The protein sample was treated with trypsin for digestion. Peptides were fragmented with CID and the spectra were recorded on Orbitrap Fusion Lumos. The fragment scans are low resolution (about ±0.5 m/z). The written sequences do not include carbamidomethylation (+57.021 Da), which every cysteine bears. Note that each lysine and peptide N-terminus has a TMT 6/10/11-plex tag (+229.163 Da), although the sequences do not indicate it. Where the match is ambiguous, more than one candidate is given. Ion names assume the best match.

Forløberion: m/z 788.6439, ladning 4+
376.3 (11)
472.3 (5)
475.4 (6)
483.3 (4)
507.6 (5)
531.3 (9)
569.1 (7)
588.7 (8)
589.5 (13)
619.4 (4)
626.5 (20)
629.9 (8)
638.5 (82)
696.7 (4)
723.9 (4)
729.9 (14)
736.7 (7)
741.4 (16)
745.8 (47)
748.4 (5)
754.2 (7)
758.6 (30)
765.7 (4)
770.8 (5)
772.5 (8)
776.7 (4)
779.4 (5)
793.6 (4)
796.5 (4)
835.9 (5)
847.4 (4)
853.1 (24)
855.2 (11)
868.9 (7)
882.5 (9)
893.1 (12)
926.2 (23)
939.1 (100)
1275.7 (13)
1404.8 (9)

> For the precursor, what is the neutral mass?
3150.546 Da = 4 × (m/z − 1.00728).

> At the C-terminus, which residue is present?
Lysine, i.e. K.

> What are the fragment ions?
{"y1": 376.3, "y2": 475.4, "y4": 589.5, "b3-H2O": 619.4, "b8^2+": 629.9, "y5": 736.7, "b4-H2O": 748.4, "b10^2+": 758.6, "b19^3+": 855.2, "b22^3+": 926.2}

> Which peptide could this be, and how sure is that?
LMYEHNLQRTACNM(ox)TYGSFGGVK
Probability correct: 0.95
Runners-up: none found